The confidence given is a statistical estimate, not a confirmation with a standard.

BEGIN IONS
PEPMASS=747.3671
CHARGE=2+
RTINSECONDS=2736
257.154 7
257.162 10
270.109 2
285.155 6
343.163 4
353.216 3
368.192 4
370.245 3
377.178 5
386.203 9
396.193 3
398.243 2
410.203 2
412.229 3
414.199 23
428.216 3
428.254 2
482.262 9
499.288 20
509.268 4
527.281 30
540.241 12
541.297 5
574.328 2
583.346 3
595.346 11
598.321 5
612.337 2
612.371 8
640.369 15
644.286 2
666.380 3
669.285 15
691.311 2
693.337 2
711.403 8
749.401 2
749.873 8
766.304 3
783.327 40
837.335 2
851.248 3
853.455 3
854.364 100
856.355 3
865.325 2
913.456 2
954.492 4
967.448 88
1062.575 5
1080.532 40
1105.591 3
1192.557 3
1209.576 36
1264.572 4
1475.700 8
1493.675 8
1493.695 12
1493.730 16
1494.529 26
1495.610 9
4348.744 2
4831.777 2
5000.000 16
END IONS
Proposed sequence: AGGVEIIANEYSDR, 99%
PTMs: none; Elemental formula: C63H100N18O24; Error: +2.6 ppm; Explained intensity: 72%; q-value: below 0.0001; Precursor neutral mass: 1492.720 Da; Residues the ladder does not order: A1-V4, S12-R14
Matched peaks:
257.162 a4
285.155 b4
343.163 GGVE internal
377.178 y3
386.203 a5
414.199 b5
428.216 IANE internal
499.288 a6
509.268 b6-H2O
527.281 b6
540.241 y4
612.371 a7
640.369 b7
669.285 y5
711.403 b8
766.304 y6-NH3
783.327 y6
837.335 y7-NH3
854.364 y7
954.492 b10
967.448 y8
1080.532 y9
1192.557 y10-NH3
1209.576 y10
1493.730 precursor

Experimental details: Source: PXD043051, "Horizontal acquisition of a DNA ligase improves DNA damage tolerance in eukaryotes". Organism of origin: Adineta vaga. Sample conditions: material: whole animal soluble protein extract. Digestion protease: trypsin. Note that the instrument was timsTOF Pro.